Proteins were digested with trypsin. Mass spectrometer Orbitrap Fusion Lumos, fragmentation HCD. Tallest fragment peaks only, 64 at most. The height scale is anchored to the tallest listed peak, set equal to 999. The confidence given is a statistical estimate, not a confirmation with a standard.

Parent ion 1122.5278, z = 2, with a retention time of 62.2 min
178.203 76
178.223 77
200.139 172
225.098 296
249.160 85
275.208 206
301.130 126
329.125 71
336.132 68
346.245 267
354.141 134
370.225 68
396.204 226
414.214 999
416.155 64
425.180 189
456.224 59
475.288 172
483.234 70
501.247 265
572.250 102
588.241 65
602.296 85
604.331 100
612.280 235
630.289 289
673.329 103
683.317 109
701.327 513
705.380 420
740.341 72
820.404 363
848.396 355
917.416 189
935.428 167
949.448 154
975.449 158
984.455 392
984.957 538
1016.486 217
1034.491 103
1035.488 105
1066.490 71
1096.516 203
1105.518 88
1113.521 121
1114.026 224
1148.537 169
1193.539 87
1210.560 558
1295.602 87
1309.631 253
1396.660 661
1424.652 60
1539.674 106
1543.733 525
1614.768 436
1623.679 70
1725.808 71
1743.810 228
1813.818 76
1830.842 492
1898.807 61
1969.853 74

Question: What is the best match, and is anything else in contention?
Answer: LYHSEAFSVNFEDTEEAKK (confidence 99%)

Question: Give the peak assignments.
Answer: y2 = 275.21; y3 = 346.25; y4 = 475.29; y5 = 604.33; y6 = 705.38; y7 = 820.40; y8 = 949.45; y9 = 1096.52; y10 = 1210.56; y11 = 1309.63; y12 = 1396.66; y13 = 1543.73; y14 = 1614.77; y15 = 1743.81; y16 = 1830.84; y17^2+ = 984.46; b3 = 414.21; b4 = 501.25; b5 = 630.29; b6 = 701.33; b7 = 848.40; b8 = 935.43; b9 = 1034.49; b10 = 1148.54; b11 = 1295.60; b12 = 1424.65; b13 = 1539.67; b16 = 1898.81; b17 = 1969.85; y10-17 = 1193.54; y15-18 = 1725.81; y16-17 = 1813.82; y17-18^2+ = 975.45; b3-18 = 396.20; b4-18 = 483.23; b5-18 = 612.28; b6-18 = 683.32; b8-18 = 917.42; b9-18 = 1016.49; a2 = 249.16; a5 = 602.30; a6 = 673.33; p-18^2+ = 1113.52; internal AK = 200.14; internal HS = 225.10; internal YH = 301.13; internal HSE-18 = 336.13; internal HSE = 354.14; internal HSEA = 425.18; y17^2+ isotope = 984.96; b9 isotope = 1035.49; p-18^2+ isotope = 1114.03

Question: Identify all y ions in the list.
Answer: y2, y3, y4, y5, y6, y7, y8, y9, y10, y11, y12, y13, y14, y15, y16 and y17.

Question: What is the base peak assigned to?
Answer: The annotation at m/z 414.214 is b3, which stands for the first 3 residues (LYH), charge 1+.

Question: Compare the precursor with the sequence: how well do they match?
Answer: theoretical_mz=1122.5264; error=+1.2 ppm.

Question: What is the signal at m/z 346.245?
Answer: The peak at m/z 346.245 comes from y3, that is, the last 3 residues (AKK), charge 1+.